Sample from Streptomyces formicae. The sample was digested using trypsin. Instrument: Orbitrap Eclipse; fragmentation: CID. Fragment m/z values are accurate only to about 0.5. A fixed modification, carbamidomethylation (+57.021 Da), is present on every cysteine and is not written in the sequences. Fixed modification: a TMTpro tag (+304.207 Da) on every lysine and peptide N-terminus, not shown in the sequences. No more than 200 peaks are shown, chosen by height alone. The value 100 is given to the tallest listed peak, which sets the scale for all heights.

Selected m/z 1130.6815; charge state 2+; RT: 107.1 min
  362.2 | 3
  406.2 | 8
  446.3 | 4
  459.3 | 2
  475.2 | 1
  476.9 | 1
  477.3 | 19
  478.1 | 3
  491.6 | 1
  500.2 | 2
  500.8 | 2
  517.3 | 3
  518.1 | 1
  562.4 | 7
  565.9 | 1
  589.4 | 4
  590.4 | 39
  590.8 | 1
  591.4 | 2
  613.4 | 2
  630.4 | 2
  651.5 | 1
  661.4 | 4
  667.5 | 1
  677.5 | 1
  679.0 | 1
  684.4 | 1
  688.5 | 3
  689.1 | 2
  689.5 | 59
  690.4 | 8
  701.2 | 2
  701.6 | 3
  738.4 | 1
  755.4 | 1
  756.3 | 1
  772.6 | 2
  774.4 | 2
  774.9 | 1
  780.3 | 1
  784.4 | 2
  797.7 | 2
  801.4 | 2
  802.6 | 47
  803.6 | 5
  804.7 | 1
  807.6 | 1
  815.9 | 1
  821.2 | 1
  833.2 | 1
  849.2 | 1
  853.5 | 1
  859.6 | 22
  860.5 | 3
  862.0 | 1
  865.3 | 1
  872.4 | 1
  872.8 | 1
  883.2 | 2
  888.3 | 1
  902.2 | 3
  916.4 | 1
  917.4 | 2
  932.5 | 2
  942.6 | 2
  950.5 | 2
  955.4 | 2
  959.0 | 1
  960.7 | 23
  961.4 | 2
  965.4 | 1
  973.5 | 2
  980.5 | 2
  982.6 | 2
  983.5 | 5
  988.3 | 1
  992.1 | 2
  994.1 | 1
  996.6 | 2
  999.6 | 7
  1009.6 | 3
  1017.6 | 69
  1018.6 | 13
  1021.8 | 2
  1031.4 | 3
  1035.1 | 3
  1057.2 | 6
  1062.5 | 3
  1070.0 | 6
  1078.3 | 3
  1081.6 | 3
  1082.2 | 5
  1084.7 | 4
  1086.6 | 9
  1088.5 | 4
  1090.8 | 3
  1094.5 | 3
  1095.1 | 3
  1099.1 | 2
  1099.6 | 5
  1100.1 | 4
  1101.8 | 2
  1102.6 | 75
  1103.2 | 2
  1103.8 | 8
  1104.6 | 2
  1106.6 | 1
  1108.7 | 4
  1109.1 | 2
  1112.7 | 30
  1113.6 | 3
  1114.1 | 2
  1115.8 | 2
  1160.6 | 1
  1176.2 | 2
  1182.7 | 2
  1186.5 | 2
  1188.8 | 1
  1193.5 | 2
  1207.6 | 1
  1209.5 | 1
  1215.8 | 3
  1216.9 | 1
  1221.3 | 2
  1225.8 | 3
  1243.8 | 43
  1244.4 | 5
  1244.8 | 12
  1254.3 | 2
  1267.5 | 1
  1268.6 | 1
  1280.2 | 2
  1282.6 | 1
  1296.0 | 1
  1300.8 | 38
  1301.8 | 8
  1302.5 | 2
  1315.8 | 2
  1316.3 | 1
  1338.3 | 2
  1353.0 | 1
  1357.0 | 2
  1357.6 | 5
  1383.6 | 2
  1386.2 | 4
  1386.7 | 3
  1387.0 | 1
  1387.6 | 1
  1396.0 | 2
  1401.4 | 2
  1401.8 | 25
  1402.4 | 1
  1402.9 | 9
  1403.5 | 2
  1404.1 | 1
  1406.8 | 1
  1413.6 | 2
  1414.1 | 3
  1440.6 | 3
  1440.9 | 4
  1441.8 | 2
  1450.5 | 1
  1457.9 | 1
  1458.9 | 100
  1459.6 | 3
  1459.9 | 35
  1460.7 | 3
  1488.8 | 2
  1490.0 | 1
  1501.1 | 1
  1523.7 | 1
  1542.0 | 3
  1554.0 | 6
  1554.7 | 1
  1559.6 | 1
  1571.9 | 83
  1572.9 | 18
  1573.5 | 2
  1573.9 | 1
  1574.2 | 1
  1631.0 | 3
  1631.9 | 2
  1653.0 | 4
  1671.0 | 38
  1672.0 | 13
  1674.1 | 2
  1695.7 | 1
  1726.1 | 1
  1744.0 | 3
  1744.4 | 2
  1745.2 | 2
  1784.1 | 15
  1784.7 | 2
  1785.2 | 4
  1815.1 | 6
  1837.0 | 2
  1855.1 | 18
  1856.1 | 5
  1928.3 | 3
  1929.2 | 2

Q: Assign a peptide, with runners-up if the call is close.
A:
  TALVIGTGLIGTSAALALASR [99%]

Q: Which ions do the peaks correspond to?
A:
406.2 b1
446.3 y4
459.3 b2-H2O
477.3 b2
517.3 y5
562.4 a3
590.4 b3
689.5 b4
690.4 b4 isotope
772.6 y8
802.6 b5
803.6 b5 isotope
859.6 b6 or y9
960.7 b7 or y10
1017.6 y11 or b8
1102.6 a9
1112.7 b9-H2O
1215.8 a10
1243.8 y13
1300.8 y14
1301.8 y14 isotope
1401.8 y15
1440.9 y16-H2O
1458.9 y16
1542.0 b14-H2O
1554.0 y17-H2O
1571.9 y17
1572.9 y17 isotope
1631.0 b15
1631.9 b15 isotope
1653.0 y18-H2O
1671.0 y18
1672.0 y18 isotope
1744.0 b16
1784.1 y19
1815.1 b17
1855.1 y20
1856.1 y20 isotope
1928.3 b18
1929.2 b18 isotope